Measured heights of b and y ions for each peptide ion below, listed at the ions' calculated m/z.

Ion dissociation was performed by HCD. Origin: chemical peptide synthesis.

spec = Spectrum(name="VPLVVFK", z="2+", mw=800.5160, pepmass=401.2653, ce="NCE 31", mz=[147.113, 197.128, 294.181, 310.213, 351.731, 393.250, 409.281, 492.318, 508.349, 605.402, 702.455], i=[2405, 2413, 2756, 2871, 9999, 2005, 1745, 3818, 38, 3989, 3535], ion=["y1", "b2", "y2", "b3", "y6++", "y3", "b4", "y4", "b5", "y5", "y6"])

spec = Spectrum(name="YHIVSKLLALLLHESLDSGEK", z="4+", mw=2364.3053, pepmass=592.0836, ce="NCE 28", mz=[147.113, 301.130, 364.708, 414.214, 420.209, 421.250, 471.252, 477.792, 501.230, 501.313, 544.328, 557.772, 569.853, 600.314, 614.314, 626.395, 651.374, 670.856, 689.068, 706.375, 728.409, 734.755, 762.917, 819.459, 859.504, 864.395, 1001.453], i=[1704, 6357, 770, 2315, 2771, 1100, 770, 1454, 1357, 1445, 1141, 807, 1125, 838, 1913, 1120, 2717, 3950, 9999, 7592, 1488, 1229, 5517, 1680, 774, 1503, 1498], ion=["y1", "b2", "b6++", "b3", "y4", "b7++", "y13+++", "b8++", "y9++", "b13+++", "b14+++", "y10++", "b10++", "b5", "y11++", "b11++", "y18+++", "y12++", "y19+++", "y13++", "b6", "y20+++", "y14++", "y15++", "b15++", "y8", "y9"])

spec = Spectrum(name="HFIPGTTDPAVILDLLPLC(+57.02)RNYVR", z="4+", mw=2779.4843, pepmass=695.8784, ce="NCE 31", mz=[175.119, 285.135, 398.219, 435.211, 483.738, 519.256, 539.285, 552.293, 568.790, 595.827, 638.033, 652.369, 709.882, 754.388, 766.424, 822.966, 869.415, 872.501, 908.019, 956.545, 957.540, 1037.505, 1136.573], i=[704, 1345, 2524, 491, 2178, 1232, 1854, 940, 1079, 1297, 2636, 3376, 6298, 566, 7973, 9999, 3469, 5825, 1877, 5073, 2575, 2561, 1692], ion=["y1", "b2", "b3", "b8++", "b9++", "b10++", "y8++", "b5", "b11++", "y9++", "y16+++", "y10++", "y11++", "b7", "y12++", "y13++", "b8", "y14++", "y15++", "y16++", "b18++", "b10", "b11"])

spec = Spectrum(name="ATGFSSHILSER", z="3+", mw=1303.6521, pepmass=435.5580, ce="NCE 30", mz=[173.092, 175.119, 304.162, 377.714, 391.194, 421.230, 464.746, 504.278, 538.280, 566.791, 617.362, 754.421, 841.453, 928.485], i=[2580, 2925, 379, 3481, 2785, 1935, 4902, 7748, 3049, 9999, 9135, 2878, 2134, 2583], ion=["b2", "y1", "y2", "y6++", "y3", "y7++", "y8++", "y4", "y9++", "y10++", "y5", "y6", "y7", "y8"])

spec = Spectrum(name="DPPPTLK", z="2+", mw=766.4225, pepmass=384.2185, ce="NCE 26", mz=[147.113, 213.087, 229.652, 260.197, 278.179, 310.140, 326.705, 361.245, 458.297, 555.350, 621.324, 652.403], i=[400, 1166, 22, 166, 1307, 206, 1507, 193, 1499, 9999, 21, 160], ion=["y1", "b2", "y4++", "y2", "y5++", "b3", "y6++", "y3", "y4", "y5", "b6", "y6"])

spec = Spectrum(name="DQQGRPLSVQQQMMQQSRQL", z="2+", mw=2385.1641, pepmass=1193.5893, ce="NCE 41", mz=[244.093, 260.160, 372.151, 416.262, 429.173, 503.294, 585.274, 619.318, 631.352, 683.347, 759.411, 795.411, 882.443, 890.451, 979.507, 981.511, 1008.017, 1021.492, 1064.013, 1072.047, 1109.570, 1128.042, 1136.076, 1149.550, 1237.628, 1365.687, 1405.667], i=[9999, 1534, 3479, 1660, 1787, 3159, 9291, 1373, 2798, 1348, 2467, 1686, 1465, 2976, 622, 2549, 1136, 2541, 1672, 632, 2776, 1488, 9901, 1954, 1562, 792, 1633], ion=["b2", "y2", "b3", "y3", "b4", "y4", "b5", "b11++", "y5", "b12++", "y6", "b7", "b8", "y7", "y16++", "b9", "y17++", "y8", "b18++", "y18++", "b10", "b19++", "y19++", "y9", "b11", "b12", "y11"])

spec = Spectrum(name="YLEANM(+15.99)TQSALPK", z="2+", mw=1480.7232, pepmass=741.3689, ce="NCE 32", mz=[147.113, 244.166, 277.155, 357.250, 406.197, 428.287, 446.234, 477.234, 503.255, 515.319, 538.774, 591.277, 643.377, 659.837, 738.313, 744.425, 839.360, 891.460, 1005.503, 1054.451, 1076.541, 1205.583, 1238.572, 1318.667], i=[873, 9999, 5497, 1376, 1903, 571, 159, 498, 361, 1584, 140, 181, 1144, 119, 165, 2102, 91, 1074, 2068, 76, 2499, 2401, 91, 177], ion=["y1", "y2", "b2", "y3", "b3", "y4", "y8++", "b4", "y9++", "y5", "y10++", "b5", "y6", "y12++", "b6", "y7", "b7", "y8", "y9", "b9", "y10", "y11", "b11", "y12"])

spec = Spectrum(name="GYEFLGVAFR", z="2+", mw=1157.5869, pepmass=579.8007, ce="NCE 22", mz=[175.119, 221.092, 322.187, 331.703, 350.135, 393.224, 405.237, 469.758, 492.293, 497.203, 549.314, 551.290, 610.287, 662.398, 667.309, 766.377, 809.467, 837.414, 938.509, 984.483], i=[360, 3601, 904, 151, 2812, 2746, 147, 567, 1063, 1767, 9999, 88, 2127, 3498, 391, 500, 3471, 210, 1778, 70], ion=["y1", "b2", "y2", "y6++", "b3", "y3", "y7++", "y8++", "y4", "b4", "y5", "y9++", "b5", "y6", "b6", "b7", "y7", "b8", "y8", "b9"])

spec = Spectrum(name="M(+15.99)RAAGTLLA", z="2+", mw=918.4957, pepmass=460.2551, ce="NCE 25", mz=[203.139, 302.647, 304.144, 316.223, 359.189, 375.181, 415.731, 446.218, 503.239, 604.287, 717.371, 830.455], i=[1731, 201, 13, 52, 1022, 20, 321, 68, 57, 1755, 9999, 310], ion=["y2", "b6++", "b2", "y3", "b7++", "b3", "b8++", "b4", "b5", "b6", "b7", "b8"])

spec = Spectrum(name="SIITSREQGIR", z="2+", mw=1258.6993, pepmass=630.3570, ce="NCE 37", mz=[175.119, 201.123, 314.207, 345.224, 415.255, 423.233, 473.283, 473.757, 530.299, 586.841, 602.326, 658.388, 758.427, 787.431, 915.489, 946.506, 972.511, 1085.595], i=[9999, 7016, 751, 988, 451, 850, 2903, 1170, 907, 421, 1977, 751, 324, 718, 478, 545, 1921, 1988], ion=["y1", "b2", "b3", "y3", "b4", "y7++", "y4", "y8++", "y9++", "y10++", "y5", "b6", "y6", "b7", "b8", "y8", "b9", "b10"])